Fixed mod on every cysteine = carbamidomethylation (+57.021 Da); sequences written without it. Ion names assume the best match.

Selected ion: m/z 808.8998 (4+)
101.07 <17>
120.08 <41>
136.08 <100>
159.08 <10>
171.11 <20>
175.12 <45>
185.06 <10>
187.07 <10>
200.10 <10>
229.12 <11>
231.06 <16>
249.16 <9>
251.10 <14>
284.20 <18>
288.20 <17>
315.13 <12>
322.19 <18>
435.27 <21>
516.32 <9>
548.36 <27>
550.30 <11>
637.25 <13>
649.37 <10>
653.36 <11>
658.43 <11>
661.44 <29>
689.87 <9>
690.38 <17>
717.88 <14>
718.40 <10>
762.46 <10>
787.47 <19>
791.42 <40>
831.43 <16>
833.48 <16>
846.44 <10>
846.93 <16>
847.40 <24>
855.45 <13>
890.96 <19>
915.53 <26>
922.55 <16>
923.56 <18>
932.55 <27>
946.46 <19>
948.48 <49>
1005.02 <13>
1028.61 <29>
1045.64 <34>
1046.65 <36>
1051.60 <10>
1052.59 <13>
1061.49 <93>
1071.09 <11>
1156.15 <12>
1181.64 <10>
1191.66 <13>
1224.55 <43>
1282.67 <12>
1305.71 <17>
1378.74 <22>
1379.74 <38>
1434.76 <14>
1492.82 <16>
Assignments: 175.12 (y1 +R) | 288.20 (y2 +I) | 658.43 (y5 +ELK) | 787.47 (y6 +E) | 915.53 (y7 +Q) | 1028.61 (y8 +L) | 1191.66 (y9 +Y) | 1305.71 (y10 +N) | 653.36 (y10++) | 1434.76 (y11 +E) | 717.88 (y11++) | 791.42 (y12++ +F) | 855.45 (y13++ +Q) | 890.96 (y14++ +A) | 948.48 (y15++ +D) | 1005.02 (y16++ +I) | 231.06 (b2 +DD) | 637.25 (b5 +SYR) | 847.40 (b7 +PI) | 946.46 (b8 +V) | 1061.49 (b9 +D) | 1224.55 (b10 +Y) | 846.44 (y13-H2O++) | 846.93 (y13-NH3++) | 159.08 (int(DA-CO)) | 187.07 (int(DA)) | 200.10 (int(AQ)) | 229.12 (int(ID)) | 251.10 (int(SY)) | 315.13 (int(DAQ)) | 101.07 (imm. Q) | 120.08 (imm. F) | 136.08 (imm. Y)
Proposed peptide: DDSYRPIVDYIDAQFENYLQEELKIR
Conf.: high, 99%
PTMs: none
Chemical formula: C145H218N36O48
Precursor error: -0.7 ppm
Intensity explained: 60%
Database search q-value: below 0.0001
Protein's organism: Mus musculus
Residues the ladder does not order: S3-R5, P6-I7, E22-K24
Probably mixed in: IGIVELAHVLPTEENFLLLFR, charge 3, m/z 808.46; its peaks: 171.11 (b2) | 284.20 (b3) | 322.19 (y2) | 435.27 (y3) | 548.36 (y4) | 661.44 (y5) | 833.48 (b8) | 922.55 (y7) | 932.55 (b9) | 1045.64 (b10) | 1378.74 (y11)

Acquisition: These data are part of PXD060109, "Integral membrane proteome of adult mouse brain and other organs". Taxon: Mus musculus. Sample conditions: genotype: wild type; material: forebrain; extract: integral membrane fraction (carbonate-extracted); time: adult. Proteins were cut into peptides with trypsin.